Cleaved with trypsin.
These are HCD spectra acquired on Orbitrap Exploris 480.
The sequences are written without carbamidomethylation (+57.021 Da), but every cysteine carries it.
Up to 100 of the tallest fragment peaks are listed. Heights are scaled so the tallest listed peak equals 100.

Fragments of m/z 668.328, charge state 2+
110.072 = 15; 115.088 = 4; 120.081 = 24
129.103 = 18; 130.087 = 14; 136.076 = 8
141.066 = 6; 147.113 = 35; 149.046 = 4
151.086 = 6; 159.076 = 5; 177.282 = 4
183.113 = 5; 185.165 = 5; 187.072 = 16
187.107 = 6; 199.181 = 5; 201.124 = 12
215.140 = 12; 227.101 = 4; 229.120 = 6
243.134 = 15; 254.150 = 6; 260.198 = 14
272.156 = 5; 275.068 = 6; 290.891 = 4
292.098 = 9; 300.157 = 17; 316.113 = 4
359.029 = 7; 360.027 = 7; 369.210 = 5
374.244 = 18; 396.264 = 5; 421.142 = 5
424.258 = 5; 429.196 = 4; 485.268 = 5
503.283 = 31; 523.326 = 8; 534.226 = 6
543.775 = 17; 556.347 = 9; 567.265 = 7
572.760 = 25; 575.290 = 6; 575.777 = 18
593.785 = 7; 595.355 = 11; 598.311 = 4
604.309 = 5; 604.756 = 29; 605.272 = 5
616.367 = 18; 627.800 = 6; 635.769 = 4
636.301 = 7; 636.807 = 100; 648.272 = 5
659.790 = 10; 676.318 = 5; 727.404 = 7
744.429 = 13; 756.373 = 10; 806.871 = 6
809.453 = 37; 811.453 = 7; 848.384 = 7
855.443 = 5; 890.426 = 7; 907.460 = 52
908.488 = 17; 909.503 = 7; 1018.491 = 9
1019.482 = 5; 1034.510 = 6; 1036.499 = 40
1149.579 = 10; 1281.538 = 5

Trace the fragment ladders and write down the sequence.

Precursor m/z 668.328, charge 2+, neutral mass 1334.641 Da.

y-ion ladder, read starting at the C-terminus, from H2O plus a proton (19.018):
y1 147.113: +128.095 = K
y2 260.198: +113.085 = L/I
y3 374.244: +114.046 = N
y4 503.283: +129.039 = E
y5 616.367: +113.084 = L/I
y6 744.429: +128.062 = Q
y7 907.460: +163.031 = M(+31.99)
y8 1036.499: +129.039 = E
y9 1149.579: +113.080 = L/I
Final y -> MH+: 186.07 = a gap that fits W, or A + D, or E + G (order open)

Take a proton (1.007) as the start and read the b series from the N-terminus:
b ion 187.072: +186.065 = a gap that fits W, or A + D, or E + G (order open)
b ion 300.157: +113.085 = L/I
b ion 429.196: +129.039 = E

Combined: {186.065}LEM(+31.99)QLENLK. These steps give only the mass of each gap. Leu and Ile weigh the same, so both are written L.

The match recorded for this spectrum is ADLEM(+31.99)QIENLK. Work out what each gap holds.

- AD: calculated 186.064, observed 186.065
The peptide's calculated mass is 1334.639 Da.

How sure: 0.90
Ion assignments: 129.10 y1-H2O; 130.09 y1-NH3; 147.11 y1; 159.08 a2; 187.07 b2; 260.20 y2; 272.16 a3; 300.16 b3; 374.24 y3; 421.14 internal EM(+31.99)Q; 429.20 b4; 485.27 y4-H2O; 503.28 y4; 534.23 internal LEM(+31.99)Q; 575.29 y9(2+); 616.37 y5; 727.40 y6-NH3; 744.43 y6; 890.43 y7-NH3; 907.46 y7; 1018.49 y8-H2O; 1019.48 y8-NH3; 1036.50 y8; 1149.58 y9